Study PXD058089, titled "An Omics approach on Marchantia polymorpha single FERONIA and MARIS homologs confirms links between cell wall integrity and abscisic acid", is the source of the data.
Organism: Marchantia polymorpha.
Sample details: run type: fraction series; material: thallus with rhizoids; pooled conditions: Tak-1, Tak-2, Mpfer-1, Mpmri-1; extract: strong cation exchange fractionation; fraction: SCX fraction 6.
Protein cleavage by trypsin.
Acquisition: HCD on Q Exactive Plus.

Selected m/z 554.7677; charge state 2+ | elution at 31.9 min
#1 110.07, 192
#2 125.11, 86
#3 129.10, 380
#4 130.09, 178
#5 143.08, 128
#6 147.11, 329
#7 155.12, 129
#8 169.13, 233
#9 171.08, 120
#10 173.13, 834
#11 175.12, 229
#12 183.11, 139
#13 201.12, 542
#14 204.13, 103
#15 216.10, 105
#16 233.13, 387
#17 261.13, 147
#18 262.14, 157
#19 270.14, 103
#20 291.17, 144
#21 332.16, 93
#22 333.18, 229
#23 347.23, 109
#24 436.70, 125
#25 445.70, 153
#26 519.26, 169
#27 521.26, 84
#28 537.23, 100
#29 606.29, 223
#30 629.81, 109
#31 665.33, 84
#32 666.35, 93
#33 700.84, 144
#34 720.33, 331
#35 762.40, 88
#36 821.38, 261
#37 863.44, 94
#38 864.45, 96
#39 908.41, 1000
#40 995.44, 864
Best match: LSSTNSWADK (confidence 99%)
Mods: none
Formula: C47H73N13O18
Explained intensity: 66%
Cleavages seen: 9 of 9
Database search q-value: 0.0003
Observed mass: 1107.521 Da
Order not shown by the fragments: none
Fragment matches: 129.10 y1-H2O, 130.09 y1-NH3, 147.11 y1, 173.13 a2, 183.11 b2-H2O, 201.12 b2, 216.10 internal-TN, 262.14 y2, 270.14 b3-H2O, 333.18 y3, 445.70 y8-H2O 2+, 519.26 y4, 606.29 y5, 720.33 y6, 821.38 y7, 908.41 y8, 995.44 y9
Likely also present: M(+15.99)LAAGAEHTAAVTESGK, 3+, precursor 553.94. Ions: 204.13 y2, 261.13 b2, 291.17 y3, 332.16 b3, 521.26 y5, 762.40 y8, 863.44 y9